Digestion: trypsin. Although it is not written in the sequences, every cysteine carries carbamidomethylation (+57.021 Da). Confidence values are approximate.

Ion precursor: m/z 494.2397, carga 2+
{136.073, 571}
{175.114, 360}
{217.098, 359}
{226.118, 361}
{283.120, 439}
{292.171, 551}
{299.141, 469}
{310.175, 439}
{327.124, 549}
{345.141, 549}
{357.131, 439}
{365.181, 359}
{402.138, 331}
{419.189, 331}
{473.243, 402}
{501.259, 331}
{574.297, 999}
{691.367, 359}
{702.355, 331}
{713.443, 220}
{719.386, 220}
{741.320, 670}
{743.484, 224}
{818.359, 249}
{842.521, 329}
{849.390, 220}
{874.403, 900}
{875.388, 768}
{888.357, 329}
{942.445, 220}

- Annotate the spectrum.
  y2 +YK	310.175
y3 +Y	473.243
y4 +T	574.297
y5 +Q	702.355
y7 +GD	874.403
y2-H2O	292.171
int DQT	345.141

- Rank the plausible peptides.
  IGDQTYYK
Confidence: 0.99

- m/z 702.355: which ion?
  Assignment for m/z 702.355: y5, i.e. the last 5 residues (QTYYK), charge 1+.

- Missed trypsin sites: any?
  The peptide contains none.

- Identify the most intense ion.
  It is y4 at m/z 574.297: the last 4 residues (TYYK), charge 1+.

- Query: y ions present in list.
  y2, y3, y4, y5 and y7.